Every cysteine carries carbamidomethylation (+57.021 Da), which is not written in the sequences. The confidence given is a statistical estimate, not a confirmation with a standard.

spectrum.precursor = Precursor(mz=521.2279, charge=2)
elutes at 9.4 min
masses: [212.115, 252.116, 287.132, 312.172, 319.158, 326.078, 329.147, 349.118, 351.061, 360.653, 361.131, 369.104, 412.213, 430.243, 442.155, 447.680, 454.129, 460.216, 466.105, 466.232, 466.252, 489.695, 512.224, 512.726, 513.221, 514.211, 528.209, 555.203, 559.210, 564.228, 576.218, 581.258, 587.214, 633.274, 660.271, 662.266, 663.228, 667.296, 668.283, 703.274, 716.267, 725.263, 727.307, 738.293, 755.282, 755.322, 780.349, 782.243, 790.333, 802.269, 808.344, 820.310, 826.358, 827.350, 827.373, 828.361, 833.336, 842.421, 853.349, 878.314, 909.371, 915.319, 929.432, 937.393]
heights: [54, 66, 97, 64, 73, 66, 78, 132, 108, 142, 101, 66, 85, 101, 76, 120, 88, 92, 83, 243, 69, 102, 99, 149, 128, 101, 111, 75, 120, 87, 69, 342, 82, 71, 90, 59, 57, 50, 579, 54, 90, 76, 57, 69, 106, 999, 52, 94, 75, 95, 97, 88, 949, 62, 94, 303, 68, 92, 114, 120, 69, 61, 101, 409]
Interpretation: NTASSDFDGK
Match confidence: 99%
PTMs: none | Calculated mass: 1040.4411 Da | Precursor error: +0.2 ppm | Explained intensity: 47% | Bonds covered: 6 of 9 | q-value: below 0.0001 | Observed mass: 1040.441 Da | Stretches of unproven order: N1-T2, D8-K10
Assigned peaks:
287.132 b3+
319.158 y3+
361.131 int(ASSD)
466.232 y4+
512.224 parent-H2O++
559.210 b6-NH3+
564.228 y5-NH3+
576.218 b6+
581.258 y5+
668.283 y6+
738.293 y7-NH3+
755.322 y7+
808.344 y8-H2O+
820.310 b8-H2O+
826.358 y8+
878.314 b9-NH3+

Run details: organism=Flavobacterium johnsoniae. Sample conditions: medium: CYE medium. Digest: trypsin. Acquisition instrument: timsTOF Pro.